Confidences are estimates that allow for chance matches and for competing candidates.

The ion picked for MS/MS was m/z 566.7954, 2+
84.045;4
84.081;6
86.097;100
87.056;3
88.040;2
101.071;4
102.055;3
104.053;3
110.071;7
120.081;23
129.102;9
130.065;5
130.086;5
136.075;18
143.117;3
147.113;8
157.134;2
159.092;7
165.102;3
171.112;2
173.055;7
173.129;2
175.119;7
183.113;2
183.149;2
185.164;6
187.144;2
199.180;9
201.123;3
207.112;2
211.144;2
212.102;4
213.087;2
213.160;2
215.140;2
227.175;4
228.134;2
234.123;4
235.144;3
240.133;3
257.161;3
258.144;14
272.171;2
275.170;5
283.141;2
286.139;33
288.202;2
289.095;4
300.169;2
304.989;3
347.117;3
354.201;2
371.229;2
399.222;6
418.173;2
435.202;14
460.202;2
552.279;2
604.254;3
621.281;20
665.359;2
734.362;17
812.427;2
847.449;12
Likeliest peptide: DGLLLWC[+57.0215]QK
ID confidence: 99%
Monoisotopic mass: 1131.5747 Da; Cleavages seen: 7 of 8; Order taken from the database: D1-G2
Peak annotations:
84.045;4 imm. Q-NH3
84.081;6 imm. K-NH3
86.097;100 imm. L/I
87.056;3 ?
88.040;2 a1
101.071;4 imm. Q
102.055;3 ?
104.053;3 ?
110.071;7 ?
120.081;23 ?
129.102;9 y1-H2O
130.065;5 ?
130.086;5 y1-NH3
136.075;18 ?
143.117;3 internal-GL-CO
147.113;8 y1
157.134;2 ?
159.092;7 imm. W
165.102;3 ?
171.112;2 internal-GL
173.055;7 b2
173.129;2 ?
175.119;7 ?
183.113;2 ?
183.149;2 ?
185.164;6 ?
187.144;2 ?
199.180;9 internal-LL-CO
201.123;3 ?
207.112;2 ?
211.144;2 ?
212.102;4 ?
213.087;2 ?
213.160;2 ?
215.140;2 ?
227.175;4 internal-LL
228.134;2 ?
234.123;4 ?
235.144;3 ?
240.133;3 ?
257.161;3 y2-H2O
258.144;14 a3
272.171;2 ?
275.170;5 y2
283.141;2 ?
286.139;33 b3
288.202;2 ?
289.095;4 internal-C[+57.0215]Q
300.169;2 internal-LW
304.989;3 ?
347.117;3 internal-WC[+57.0215]
354.201;2 ?
371.229;2 a4
399.222;6 b4
418.173;2 y3-NH3
435.202;14 y3
460.202;2 internal-LWC[+57.0215]
552.279;2 ?
604.254;3 y4-NH3
621.281;20 y4
665.359;2 ?
734.362;17 y5
812.427;2 ?
847.449;12 y6

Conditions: Enzymatic digestion was performed using trypsin. How were the spectra acquired? On Q Exactive HF-X, using HCD.